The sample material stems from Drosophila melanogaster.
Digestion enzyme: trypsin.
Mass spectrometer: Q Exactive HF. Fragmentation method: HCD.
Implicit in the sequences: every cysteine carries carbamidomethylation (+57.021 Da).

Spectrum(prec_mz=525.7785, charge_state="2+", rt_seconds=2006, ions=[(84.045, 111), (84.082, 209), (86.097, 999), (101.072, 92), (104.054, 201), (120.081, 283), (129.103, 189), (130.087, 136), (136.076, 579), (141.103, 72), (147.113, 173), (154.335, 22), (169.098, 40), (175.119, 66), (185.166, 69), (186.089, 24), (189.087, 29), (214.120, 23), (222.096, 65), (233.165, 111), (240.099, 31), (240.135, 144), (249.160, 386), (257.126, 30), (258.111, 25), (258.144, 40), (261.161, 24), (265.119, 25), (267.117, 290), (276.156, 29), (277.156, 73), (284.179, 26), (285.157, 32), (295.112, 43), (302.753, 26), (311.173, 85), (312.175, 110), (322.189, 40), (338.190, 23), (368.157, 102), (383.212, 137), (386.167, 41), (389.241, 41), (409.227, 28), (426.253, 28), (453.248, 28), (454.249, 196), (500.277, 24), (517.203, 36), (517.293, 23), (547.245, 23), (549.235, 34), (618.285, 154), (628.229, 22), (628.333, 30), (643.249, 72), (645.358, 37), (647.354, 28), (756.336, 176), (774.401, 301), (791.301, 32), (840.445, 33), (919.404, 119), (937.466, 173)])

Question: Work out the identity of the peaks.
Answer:
147.113  y1 +K
276.156  y2 +E
389.241  y3 +I
645.358  y5 +QQ
774.401  y6 +E
937.466  y7 +Y
277.156  b2 +IY
129.103  y1-18
130.087  y1-17
258.144  y2-18
500.277  y4-17
628.333  y5-17
249.160  a2
240.099  EQ-18 internal
257.126  QQ internal
258.111  EQ internal
368.157  EQQ-18 internal
386.167  EQQ internal
549.235  YEQQ internal
84.045  immonium E-18
84.082  immonium K-17
86.097  immonium L/I
101.072  immonium Q
136.076  immonium Y

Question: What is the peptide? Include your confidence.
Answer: IYEQQIEK (0.99)

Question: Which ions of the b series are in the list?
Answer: b2.

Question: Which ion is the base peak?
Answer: At m/z 86.097: immonium L/I, corresponding to the immonium ion of leucine or isoleucine.